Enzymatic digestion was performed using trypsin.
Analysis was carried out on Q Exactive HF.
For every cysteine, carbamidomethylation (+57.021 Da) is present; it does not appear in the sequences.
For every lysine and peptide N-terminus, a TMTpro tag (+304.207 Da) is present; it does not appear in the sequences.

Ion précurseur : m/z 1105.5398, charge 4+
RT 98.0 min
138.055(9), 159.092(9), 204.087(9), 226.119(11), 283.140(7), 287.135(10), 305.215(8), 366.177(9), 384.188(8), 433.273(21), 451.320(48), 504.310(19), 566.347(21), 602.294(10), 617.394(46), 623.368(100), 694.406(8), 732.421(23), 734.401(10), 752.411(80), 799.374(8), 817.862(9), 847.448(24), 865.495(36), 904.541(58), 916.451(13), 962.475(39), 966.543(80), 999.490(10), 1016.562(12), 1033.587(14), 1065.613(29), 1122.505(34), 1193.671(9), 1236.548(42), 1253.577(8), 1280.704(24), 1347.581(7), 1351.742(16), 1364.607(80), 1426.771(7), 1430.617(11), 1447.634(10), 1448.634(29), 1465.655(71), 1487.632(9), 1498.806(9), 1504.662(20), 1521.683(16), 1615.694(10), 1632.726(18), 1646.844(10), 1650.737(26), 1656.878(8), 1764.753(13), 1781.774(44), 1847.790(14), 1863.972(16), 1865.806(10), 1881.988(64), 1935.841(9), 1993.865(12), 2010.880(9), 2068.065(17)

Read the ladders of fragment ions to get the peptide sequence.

With m/z 1105.5398 and charge 4+, the precursor has a neutral mass of 4418.130 Da.

The y series goes from the C-terminus, and its starting value is water plus a proton (19.018):
y1 451.320: +432.302 = K(+304.21)
y2 566.347: +115.027 = D
y3 623.368: +57.021 = G
y4 752.411: +129.043 = E
y5 865.495: +113.084 = L/I
y6 966.543: +101.048 = T
y7 1065.613: +99.070 = V
y8 1193.671: +128.058 = Q
y9 1280.704: +87.033 = S
y10 1351.742: +71.038 = A
y11 1498.806: +147.064 = F
y13 1656.878: +158.072 = maybe A + S, or G + T; order not shown
y15 1881.988: +225.110 = maybe P + Q; order not shown
y16 2068.065: +186.077 = W
Between the last y ion and the whole peptide (MH+): 2351.07 = an unassigned stretch

Start at 1.007 (a proton) and follow the b series from the N-terminus:
b1 433.273: +432.266 = Q with the terminal +304.21
b2 504.310: +71.037 = A
b3 617.394: +113.084 = L/I
b4 732.421: +115.027 = D
b5 847.448: +115.027 = D
b6 962.475: +115.027 = D
b7 1122.505: +160.030 = C(+57.02)
b8 1236.548: +114.043 = N
b9 1364.607: +128.059 = Q
b10 1465.655: +101.048 = T
b12 1650.737: +185.082 = maybe A + N, or G + Q; order not shown
b13 1781.774: +131.037 = M
b? 2010.880: +229.106 = maybe Q + T; order not shown

Given the precursor mass, the b ion at 2010.880 and the y ion at 2068.065 break bonds that are 341.20 apart: an unassigned stretch

Together the steps give QALDDDCNQT[185.082 Da]M[229.106 Da][341.20 Da]W[225.110 Da][158.072 Da]FASQVTLEGDK, with each open stretch written as its mass. Leu and Ile weigh the same, so both are written L.

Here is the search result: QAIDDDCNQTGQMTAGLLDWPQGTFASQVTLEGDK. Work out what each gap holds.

185.082 Da is GQ, whose residues add up to 185.080.
229.106 Da is TAG, whose residues add up to 229.106.
341.20 Da is LLD, whose residues add up to 341.195.
225.110 Da is PQ, whose residues add up to 225.111.
158.072 Da is GT, whose residues add up to 158.069.
Its calculated mass is 4418.129 Da, and the precursor gives 4418.130.

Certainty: 99%
Peak identities: 451.320 (y1 +K) | 566.347 (y2 +D) | 623.368 (y3 +G) | 752.411 (y4 +E) | 865.495 (y5 +L) | 966.543 (y6 +T) | 1065.613 (y7 +V) | 1193.671 (y8 +Q) | 1280.704 (y9 +S) | 1351.742 (y10 +A) | 1498.806 (y11 +F) | 1656.878 (y13 +GT) | 1881.988 (y15 +PQ) | 2068.065 (y16 +W) | 433.273 (b1 +Q) | 504.310 (b2 +A) | 617.394 (b3 +I) | 732.421 (b4 +D) | 847.448 (b5 +D) | 962.475 (b6 +D) | 1122.505 (b7 +C) | 1236.548 (b8 +N) | 1364.607 (b9 +Q) | 1465.655 (b10 +T) | 1650.737 (b12 +GQ) | 1781.774 (b13 +M) | 2010.880 (b16 +TAG) | 734.401 (y4-H2O) | 1863.972 (y15-H2O) | 1347.581 (b9-NH3) | 1447.634 (b10-H2O) | 1448.634 (b10-NH3) | 1504.662 (b11-H2O) | 1632.726 (b12-H2O) | 1764.753 (b13-NH3) | 1865.806 (b14-NH3) | 1935.841 (b15-H2O) | 1993.865 (b16-NH3) | 226.119 (int. PQ) | 283.140 (int. PQG) | 287.135 (int. QTG) | 384.188 (int. PQGT) | 602.294 (int. PQGTFA) | 159.092 (imm W) | 305.215 (whole tag)